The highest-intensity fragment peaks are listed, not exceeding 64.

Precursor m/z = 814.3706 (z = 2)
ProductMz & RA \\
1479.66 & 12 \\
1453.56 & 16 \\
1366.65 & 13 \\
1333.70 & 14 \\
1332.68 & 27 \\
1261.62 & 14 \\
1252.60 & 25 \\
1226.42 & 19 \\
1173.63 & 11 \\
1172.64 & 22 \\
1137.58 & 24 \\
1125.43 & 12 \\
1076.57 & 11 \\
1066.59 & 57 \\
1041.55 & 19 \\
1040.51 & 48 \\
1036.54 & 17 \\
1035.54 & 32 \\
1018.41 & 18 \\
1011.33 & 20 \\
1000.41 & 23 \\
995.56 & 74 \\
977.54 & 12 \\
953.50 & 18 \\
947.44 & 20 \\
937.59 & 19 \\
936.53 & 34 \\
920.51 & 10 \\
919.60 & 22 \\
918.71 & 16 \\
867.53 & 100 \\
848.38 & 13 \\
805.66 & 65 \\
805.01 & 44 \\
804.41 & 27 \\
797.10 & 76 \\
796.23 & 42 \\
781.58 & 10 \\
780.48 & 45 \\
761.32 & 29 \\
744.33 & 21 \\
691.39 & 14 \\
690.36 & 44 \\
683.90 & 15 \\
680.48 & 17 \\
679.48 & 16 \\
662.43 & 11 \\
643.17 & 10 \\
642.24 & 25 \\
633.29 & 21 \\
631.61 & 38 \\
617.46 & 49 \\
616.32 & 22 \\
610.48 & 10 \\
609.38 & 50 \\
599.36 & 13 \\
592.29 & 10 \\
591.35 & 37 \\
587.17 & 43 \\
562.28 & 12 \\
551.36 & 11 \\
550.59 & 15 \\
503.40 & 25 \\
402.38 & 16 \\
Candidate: NFNDAAQSYNTNIR
Reliability: 90%
PTMs: none | Explained intensity: 43% | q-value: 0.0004 | Measured neutral mass: 1626.727 Da
What each peak is: 402.38 y(3), 503.40 y(4), 617.46 y(5), 780.48 y(6), 867.53 y(7), 995.56 y(8), 1066.59 y(9), 1137.58 y(10), 1252.60 y(11), 1366.65 y(12), 683.90 y(12)++, 562.28 b(5), 633.29 b(6), 761.32 b(7), 848.38 b(8), 1011.33 b(9), 1125.43 b(10), 1226.42 b(11), 1453.56 b(13), 599.36 y(5)-H2O, 977.54 y(8)-H2O, 616.32 b(6)-NH3, 744.33 b(7)-NH3, 805.66 precursor-H2O++, 781.58 y(6) M+1

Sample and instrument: The sample is from Bacteroides thetaiotaomicron. Sample conditions: strain: 3731. Proteins were cut into peptides with trypsin. Fragmentation was carried out by CID, with LTQ Orbitrap Classic as the instrument. Low-resolution MS/MS; allow 0.5 m/z on fragment masses.